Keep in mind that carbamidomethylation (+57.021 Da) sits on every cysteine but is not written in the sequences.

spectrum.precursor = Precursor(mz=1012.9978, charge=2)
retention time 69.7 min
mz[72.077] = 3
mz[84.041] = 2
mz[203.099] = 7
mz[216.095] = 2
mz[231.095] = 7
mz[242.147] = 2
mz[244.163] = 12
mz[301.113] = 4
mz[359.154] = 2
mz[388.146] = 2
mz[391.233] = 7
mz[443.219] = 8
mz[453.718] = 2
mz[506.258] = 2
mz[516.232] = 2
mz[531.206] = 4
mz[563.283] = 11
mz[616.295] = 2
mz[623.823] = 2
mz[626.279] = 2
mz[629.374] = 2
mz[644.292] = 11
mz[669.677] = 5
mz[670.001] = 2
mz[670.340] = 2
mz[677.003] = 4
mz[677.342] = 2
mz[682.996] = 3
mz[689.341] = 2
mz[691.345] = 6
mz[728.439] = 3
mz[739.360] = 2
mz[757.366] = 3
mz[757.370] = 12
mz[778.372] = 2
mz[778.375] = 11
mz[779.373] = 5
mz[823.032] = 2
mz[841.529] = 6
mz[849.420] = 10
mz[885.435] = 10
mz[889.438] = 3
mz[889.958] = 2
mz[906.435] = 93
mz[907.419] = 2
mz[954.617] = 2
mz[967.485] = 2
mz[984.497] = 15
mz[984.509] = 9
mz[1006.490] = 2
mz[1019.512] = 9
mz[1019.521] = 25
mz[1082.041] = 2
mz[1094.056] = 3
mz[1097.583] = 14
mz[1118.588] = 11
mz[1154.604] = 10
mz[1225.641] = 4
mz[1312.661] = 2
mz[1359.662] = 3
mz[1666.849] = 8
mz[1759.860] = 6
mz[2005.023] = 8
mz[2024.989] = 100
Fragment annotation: nothing assigned
Possible peptides: no peptide assigned
Observed mass: 2023.981 Da

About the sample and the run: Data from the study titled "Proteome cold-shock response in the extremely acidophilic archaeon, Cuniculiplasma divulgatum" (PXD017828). The sample derives from Cuniculiplasma divulgatum. Conditions of this sample: strain: S5 (JCM 30642T); material: cells; medium: modified DSMZ medium 88. Proteins were digested with trypsin.